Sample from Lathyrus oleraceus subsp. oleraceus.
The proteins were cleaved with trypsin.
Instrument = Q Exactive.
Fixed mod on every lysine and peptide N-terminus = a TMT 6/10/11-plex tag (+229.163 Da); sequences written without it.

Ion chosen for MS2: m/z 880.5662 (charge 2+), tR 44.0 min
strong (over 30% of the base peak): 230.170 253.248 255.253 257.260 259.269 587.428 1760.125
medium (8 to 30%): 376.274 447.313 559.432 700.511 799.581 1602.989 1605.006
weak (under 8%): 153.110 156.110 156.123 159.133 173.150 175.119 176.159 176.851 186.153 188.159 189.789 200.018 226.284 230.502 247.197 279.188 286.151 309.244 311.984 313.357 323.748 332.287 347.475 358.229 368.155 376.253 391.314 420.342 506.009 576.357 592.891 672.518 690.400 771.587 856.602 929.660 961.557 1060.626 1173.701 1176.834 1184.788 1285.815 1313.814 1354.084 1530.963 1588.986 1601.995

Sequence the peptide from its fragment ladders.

The 2+ precursor ion, m/z 880.5662, has neutral mass 1759.118 Da.

y ladder, read from the C-terminal end, beginning with water plus a proton (19.018):
y1 376.274: +357.256 = K(+229.16)
y2 447.313: +71.039 = A
y3 576.357: +129.044 = E
y4 690.400: +114.043 = N
y? 961.557: +271.157 = a stretch of undetermined residues
y? 1060.626: +99.069 = V
y? 1173.701: +113.075 = L/I
Remainder from the last y ion to MH+: 586.42 = K(+229.16) with the terminal +229.16

Starting from a proton (1.007), the b series reads from the N-terminus:
b1 587.428: +586.421 = K(+229.16) with the terminal +229.16
b2 700.511: +113.083 = L/I
b3 799.581: +99.070 = V
b4 856.602: +57.021 = G
b? 1184.788: +328.186 = a stretch of undetermined residues
b? 1313.814: +129.026 = E
The whole peptide (MH+ - H2O) lies 428.30 above the last b ion, matching possibly A + K(+229.16)

Across the two ladders, b 856.602 to the complement of y 690.400: 214.13 = possibly L/I + T

Reading, N- to C-terminus: KLVG[214.13]NEAK (unresolved stretches are given as masses). I and L are not distinguished.

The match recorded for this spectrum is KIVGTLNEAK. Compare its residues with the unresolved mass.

- TL: calculated 214.132, observed 214.13
Total: 1759.118 Da calculated, 1759.118 Da from the precursor.

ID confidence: 99%
Interpreted peaks: 230.170 intact tag, 376.274 y1+, 447.313 y2+, 559.432 a1+, 576.357 y3+, 587.428 b1+, 592.891 b7++, 672.518 a2+, 690.400 y4+, 700.511 b2+, 771.587 a3+, 799.581 b3+, 856.602 b4+, 961.557 y7+, 1060.626 y8+, 1173.701 y9+, 1184.788 b7+, 1313.814 b8+, 1760.125 precursor+